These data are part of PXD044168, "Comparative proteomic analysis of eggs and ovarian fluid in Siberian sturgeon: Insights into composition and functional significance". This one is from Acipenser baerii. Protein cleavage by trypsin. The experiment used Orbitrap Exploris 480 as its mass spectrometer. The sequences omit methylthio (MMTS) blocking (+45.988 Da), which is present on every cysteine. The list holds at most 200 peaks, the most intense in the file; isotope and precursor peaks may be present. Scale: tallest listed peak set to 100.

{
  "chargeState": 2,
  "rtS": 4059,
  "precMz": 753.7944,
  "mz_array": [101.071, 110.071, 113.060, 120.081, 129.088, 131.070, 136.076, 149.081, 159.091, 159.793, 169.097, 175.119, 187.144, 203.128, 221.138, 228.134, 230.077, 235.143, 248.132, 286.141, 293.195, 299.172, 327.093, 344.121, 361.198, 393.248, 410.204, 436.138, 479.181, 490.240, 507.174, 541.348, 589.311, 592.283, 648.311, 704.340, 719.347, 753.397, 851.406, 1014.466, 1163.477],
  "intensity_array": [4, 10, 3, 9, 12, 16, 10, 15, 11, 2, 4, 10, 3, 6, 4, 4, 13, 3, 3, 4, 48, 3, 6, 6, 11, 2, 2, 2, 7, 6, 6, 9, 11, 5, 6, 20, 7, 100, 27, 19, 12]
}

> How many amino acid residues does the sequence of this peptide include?
Residue count: 11.

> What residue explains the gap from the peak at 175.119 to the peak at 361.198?
Delta = 186.079; match: tryptophan (W) (residue mass 186.079).

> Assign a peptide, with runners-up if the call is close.
NDNCYFDVEWR, probability 0.99

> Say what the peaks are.
imm(F) 120.081 | imm(Y) 136.076 | imm(W) 159.091 | y1 175.119 | b2 230.077 | b3-NH3 327.093 | b3 344.121 | y2 361.198 | y3 490.240 | y4 589.311 | y5 704.340 | y6 851.406 | y7 1014.466 | y8 1163.477